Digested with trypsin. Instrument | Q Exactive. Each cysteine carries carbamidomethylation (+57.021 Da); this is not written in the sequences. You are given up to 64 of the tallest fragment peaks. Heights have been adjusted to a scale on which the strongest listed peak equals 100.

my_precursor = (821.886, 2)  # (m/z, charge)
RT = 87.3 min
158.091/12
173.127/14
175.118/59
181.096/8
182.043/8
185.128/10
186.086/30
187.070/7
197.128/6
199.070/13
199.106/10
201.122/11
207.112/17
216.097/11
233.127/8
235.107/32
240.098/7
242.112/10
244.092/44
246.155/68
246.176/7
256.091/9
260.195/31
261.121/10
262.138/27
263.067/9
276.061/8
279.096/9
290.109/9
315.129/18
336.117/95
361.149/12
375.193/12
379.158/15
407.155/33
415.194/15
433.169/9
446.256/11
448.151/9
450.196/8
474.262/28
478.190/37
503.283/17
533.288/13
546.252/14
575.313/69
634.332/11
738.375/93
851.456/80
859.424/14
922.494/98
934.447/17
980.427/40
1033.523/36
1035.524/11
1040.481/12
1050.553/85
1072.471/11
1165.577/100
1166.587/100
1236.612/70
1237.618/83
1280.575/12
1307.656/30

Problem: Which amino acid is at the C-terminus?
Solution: R = arginine.

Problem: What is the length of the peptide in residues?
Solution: Its length is 15 residues.

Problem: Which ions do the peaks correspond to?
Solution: 1166.59 y10 isotope, 1165.58 y10, 922.49 y8, 336.12 b3, 738.38 y6, 1050.55 y9, 1237.62 y11 isotope, 851.46 y7, 1236.61 y11, 575.31 y5, 246.16 y2, 175.12 y1, 244.09 int(DQ), 478.19 b5, 1033.52 y9-NH3, 407.16 b4, 235.11 int(YA), 1307.66 y12, 474.26 y4, 315.13 int(ADQ), 207.11 int(YA-CO), 379.16 a4, 173.13 int(TV-CO), 375.19 y3, 158.09 y1-NH3, 216.10 int(DQ-CO), 201.12 int(TV), 185.13 int(AL), 279.10 int(DY), 450.20 a5, 187.07 int(AD)

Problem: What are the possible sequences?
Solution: GDYAADQALYTVEAR
Estimated confidence: 99%

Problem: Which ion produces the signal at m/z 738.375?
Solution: It is y6 at m/z 738.375: the last 6 residues (YTVEAR), charge 1+.

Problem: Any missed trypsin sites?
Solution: None were missed.

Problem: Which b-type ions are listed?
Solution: b3, b4 and b5.

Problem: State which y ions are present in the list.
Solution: y1, y2, y3, y4, y5, y6, y7, y8, y9, y10, y11 and y12.